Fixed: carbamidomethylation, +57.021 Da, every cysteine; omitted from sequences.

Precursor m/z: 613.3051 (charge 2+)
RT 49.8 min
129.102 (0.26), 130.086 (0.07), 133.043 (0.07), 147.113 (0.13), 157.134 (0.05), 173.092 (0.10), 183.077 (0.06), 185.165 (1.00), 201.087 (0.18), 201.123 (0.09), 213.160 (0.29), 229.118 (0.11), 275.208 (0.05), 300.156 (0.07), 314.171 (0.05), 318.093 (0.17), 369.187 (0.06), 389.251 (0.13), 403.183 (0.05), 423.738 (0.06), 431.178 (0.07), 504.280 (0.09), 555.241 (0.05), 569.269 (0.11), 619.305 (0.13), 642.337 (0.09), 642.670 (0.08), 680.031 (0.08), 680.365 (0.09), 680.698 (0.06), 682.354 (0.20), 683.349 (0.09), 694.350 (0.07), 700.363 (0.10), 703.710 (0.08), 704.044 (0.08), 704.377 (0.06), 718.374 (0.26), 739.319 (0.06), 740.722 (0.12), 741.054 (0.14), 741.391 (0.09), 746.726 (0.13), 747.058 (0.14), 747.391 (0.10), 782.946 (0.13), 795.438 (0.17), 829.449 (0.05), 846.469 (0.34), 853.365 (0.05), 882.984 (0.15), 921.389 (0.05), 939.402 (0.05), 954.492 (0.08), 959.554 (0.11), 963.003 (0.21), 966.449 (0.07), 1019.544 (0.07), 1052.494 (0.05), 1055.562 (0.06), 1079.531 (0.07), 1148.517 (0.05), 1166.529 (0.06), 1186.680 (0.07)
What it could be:
* SDDIILSSGYR | 90%
Formula: C52H84N14O20 | Calculated mass: 1224.5986 Da | Explained intensity: 10% | Cleavages seen: 4 of 10 | Residues the ladder does not order: S1-D3, S7-R11
Matched peaks: 318.09: b3; 403.18: a4; 431.18: b4; 569.27: y5; 682.35: y6; 795.44: y7

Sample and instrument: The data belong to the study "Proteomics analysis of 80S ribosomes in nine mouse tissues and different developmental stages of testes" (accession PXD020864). Sample source (organism): Mus musculus. Recorded for this sample: material: kidney; time: adult; extract: 80S ribosome (monosome) proteins. Cleavage enzyme: trypsin. Tandem mass spectra were obtained on Orbitrap Fusion Lumos by means of HCD fragmentation.